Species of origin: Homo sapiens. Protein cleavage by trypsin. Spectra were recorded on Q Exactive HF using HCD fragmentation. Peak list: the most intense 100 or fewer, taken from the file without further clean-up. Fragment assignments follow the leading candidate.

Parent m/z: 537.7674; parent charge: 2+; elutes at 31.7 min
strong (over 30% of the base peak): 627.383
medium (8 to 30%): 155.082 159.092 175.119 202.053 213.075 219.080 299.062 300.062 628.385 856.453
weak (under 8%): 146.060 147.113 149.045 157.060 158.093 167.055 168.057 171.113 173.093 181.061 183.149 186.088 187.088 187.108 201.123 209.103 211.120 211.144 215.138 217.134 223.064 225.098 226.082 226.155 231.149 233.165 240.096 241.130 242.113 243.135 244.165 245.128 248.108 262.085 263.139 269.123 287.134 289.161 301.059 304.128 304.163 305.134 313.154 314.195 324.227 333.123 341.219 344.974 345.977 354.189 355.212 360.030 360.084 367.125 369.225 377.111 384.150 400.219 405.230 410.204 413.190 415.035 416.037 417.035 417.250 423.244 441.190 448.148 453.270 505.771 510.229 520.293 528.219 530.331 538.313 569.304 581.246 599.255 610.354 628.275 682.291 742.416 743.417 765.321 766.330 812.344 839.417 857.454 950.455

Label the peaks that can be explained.
155.082: b2-64
158.093: y1-17
175.119: y1
183.149: int PL-28
211.144: int PL
215.138: int LE-28
219.080: b2
243.135: int LE
262.085: int M(+15.99)N
269.123: b3-64
287.134: y2-17
304.163: y2
314.195: y5^2+
324.227: int PLL
333.123: b3
377.111: int M(+15.99)ND
384.150: b4-64
400.219: y3-17
417.250: y3
448.148: b4
453.270: int PLLE
505.771: parent-64^2+
530.331: y4
610.354: y5-17
627.383: y5
628.385: y5 M+1
742.416: y6
743.417: y6 M+1
856.453: y7
857.454: y7 M+1

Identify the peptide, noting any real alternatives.
AM(+15.99)NDPLLER
Certainty: confident

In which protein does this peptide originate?
ATP-dependent RNA helicase DHX15 (DHX15, O43143), residues 245 to 253.